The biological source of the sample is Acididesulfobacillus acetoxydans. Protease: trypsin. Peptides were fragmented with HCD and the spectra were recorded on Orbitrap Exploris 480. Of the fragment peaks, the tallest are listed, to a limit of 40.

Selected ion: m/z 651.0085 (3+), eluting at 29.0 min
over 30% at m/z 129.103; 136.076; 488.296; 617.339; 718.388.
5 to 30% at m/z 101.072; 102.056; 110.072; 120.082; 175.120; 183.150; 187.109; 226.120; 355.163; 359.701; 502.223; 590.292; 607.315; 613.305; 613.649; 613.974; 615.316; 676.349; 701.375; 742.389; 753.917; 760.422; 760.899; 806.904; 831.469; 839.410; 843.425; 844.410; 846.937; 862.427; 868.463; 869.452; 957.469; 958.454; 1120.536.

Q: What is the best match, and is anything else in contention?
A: LPQEFIDNYLTEGGARK - very high, 99%

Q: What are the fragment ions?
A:
718.388  y7
136.076  imm Y
129.103  y1-18
488.296  y5
617.339  y6
831.469  y8
957.469  b8
615.316  b5
120.082  imm F
806.904  y14(2+)
359.701  y7(2+)
1120.536  b9
183.150  a2
226.120  int PQ
862.427  y15-17(2+)
843.425  b7
355.163  int PQE
102.056  imm E
742.389  y13(2+)
101.072  imm Q

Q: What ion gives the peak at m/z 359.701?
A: The m/z 359.701 peak is y7(2+), meaning the last 7 residues (TEGGARK), charge 2+.